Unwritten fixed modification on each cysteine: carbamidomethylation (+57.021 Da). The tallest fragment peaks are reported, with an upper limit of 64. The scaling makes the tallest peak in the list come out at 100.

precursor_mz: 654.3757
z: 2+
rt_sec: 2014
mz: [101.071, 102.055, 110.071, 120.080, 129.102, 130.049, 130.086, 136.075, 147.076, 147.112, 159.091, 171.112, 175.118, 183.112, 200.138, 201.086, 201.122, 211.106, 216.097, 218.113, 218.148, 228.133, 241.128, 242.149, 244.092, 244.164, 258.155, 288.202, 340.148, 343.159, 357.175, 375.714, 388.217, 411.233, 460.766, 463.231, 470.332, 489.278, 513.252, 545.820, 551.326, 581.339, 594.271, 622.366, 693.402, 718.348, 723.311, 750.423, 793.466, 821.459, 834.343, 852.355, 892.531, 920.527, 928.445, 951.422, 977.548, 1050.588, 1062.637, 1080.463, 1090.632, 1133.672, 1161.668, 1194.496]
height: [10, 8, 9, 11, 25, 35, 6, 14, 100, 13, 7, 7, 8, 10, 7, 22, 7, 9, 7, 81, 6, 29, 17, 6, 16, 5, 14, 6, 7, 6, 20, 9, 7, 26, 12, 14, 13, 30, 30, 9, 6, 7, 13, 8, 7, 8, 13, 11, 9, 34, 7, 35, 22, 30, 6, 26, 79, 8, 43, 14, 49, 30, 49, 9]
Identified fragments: immonium Q 101.071, y1-17 130.049, y1 147.076, int VA 171.112, y2-17 201.086, y2 218.113, int GAV 228.133, b2-17 241.128, int VAA 242.149, b2 258.155, b8^2 375.714, y4 388.217, b9^2 411.233, b10^2 460.766, b11^2 489.278, b12^2 545.820, b5 551.326, b13^2 581.339, b6 622.366, b7 693.402, b8 750.423, a9 793.466, b9 821.459, a10 892.531, b10 920.527, b11 977.548, y12 1050.588, a12 1062.637, b12 1090.632, a13 1133.672, b13 1161.668
Ranked matches:
- TRPPVAAGAVGLAQ 99%
Modified residues: none; Formula: C57H98N18O17; Theoretical neutral mass: 1306.7357 Da; Precursor error: +0.9 ppm; Share of listed intensity explained: 67%; Bond coverage: 10 of 13; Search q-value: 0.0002; Source protein: Medium-chain specific acyl-CoA dehydrogenase, mitochondrial (LOC116293802, A0A6P8HX40); Neutral mass: 1306.737 Da; Termini: one end was not made by the enzyme

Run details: The biological material was derived from Actinia fragacea. Recorded for this sample: extract: SDT buffer protein extract, trypsin digest. Digested with trypsin. Data were collected on Q Exactive HF.